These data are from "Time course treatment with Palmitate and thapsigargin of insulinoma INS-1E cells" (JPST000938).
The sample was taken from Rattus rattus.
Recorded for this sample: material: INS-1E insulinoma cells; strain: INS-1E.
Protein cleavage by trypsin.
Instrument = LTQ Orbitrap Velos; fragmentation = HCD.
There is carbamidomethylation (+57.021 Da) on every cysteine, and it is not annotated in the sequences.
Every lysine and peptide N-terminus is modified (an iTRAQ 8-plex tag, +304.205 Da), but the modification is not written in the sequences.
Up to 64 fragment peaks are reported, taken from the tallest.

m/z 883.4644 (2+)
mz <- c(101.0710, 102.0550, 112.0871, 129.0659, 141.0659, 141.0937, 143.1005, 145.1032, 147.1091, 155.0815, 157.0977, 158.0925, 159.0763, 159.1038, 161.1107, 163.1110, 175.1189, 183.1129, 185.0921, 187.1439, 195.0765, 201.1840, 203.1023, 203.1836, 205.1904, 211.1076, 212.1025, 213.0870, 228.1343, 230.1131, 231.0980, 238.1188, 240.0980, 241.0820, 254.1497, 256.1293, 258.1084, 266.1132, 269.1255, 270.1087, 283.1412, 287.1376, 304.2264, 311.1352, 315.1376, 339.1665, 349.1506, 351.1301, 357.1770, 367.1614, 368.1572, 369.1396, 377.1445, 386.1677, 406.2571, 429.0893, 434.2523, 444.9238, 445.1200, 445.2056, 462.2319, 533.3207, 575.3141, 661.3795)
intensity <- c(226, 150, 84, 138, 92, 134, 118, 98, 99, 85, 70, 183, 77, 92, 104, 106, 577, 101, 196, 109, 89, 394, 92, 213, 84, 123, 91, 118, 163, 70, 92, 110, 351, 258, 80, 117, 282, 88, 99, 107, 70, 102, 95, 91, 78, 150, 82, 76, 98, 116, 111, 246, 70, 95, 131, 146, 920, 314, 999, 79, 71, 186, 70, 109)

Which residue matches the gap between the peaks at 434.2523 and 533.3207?
A difference of 99.0684 is observed; it matches valine (V), residue mass 99.0684.

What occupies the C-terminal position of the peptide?
R = arginine.

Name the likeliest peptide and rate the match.
EVQEQATTLGTER
Posterior probability: 99%
Competing matches: none in contention

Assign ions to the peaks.
  101.0710 Imm-Q
  102.0550 Imm-E
  112.0871 Imm-R-17
  158.0925 y1-17
  175.1189 y1
  287.1376 y2-17
  339.1665 int VQE-18
  357.1770 int VQE
  368.1572 int QEQ-18
  386.1677 int QEQ
  406.2571 a1
  434.2523 b1
  445.2056 y4-17
  462.2319 y4
  533.3207 b2
  575.3141 y5
  661.3795 b3

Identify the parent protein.
Kinesin-like protein KIFC1 (Kifc1, Q5XI63, Rattus norvegicus), residues 193 to 205.

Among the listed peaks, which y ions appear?
y1, y4 and y5.

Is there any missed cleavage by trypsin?
Missed sites: 0.

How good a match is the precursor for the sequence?
Error in ppm: -1.0 (calculated m/z 883.4653).